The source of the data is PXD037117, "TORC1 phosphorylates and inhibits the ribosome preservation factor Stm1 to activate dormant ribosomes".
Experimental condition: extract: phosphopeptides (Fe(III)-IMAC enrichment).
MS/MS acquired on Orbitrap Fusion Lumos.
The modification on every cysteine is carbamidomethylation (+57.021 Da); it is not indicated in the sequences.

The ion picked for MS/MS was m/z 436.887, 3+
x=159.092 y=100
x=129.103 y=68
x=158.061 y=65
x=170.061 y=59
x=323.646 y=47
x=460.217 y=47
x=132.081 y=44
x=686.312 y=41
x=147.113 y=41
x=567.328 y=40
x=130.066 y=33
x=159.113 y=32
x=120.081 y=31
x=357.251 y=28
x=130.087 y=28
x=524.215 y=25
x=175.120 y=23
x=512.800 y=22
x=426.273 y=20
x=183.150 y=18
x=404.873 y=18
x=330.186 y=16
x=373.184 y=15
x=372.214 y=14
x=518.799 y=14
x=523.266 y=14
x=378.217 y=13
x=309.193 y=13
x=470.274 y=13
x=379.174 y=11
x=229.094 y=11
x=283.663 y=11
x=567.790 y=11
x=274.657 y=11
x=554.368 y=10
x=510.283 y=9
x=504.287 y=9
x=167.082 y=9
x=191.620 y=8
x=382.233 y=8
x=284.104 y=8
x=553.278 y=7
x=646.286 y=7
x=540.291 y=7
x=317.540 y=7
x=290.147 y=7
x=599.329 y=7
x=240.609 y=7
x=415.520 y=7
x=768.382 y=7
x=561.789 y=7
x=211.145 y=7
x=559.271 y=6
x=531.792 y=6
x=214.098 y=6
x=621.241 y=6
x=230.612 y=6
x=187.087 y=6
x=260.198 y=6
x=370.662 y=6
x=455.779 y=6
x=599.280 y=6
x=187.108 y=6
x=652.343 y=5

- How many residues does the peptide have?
  Number of residues: 10.

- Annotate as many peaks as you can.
  129.103 → y1-H2O+
130.087 → y1-NH3+
147.113 → y1+
159.092 → imm(W)
260.198 → y2+
284.104 → b2-NH3+
357.251 → y3+
426.273 → y4-H3PO4+
455.779 → y8-H3PO4++
512.800 → y9-H3PO4++
553.278 → y9-NH3++
554.368 → y5-H3PO4+
561.789 → y9++
652.343 → y5+
768.382 → b6-NH3+

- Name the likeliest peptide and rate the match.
  WNNNKKS(+79.97)PIK
Assignment confidence: 99%
Alternative assignments: none in contention

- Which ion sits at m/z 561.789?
  For m/z 561.789, the assignment is y9++: the last 9 residues (NNNKKSPIK), charge 2+.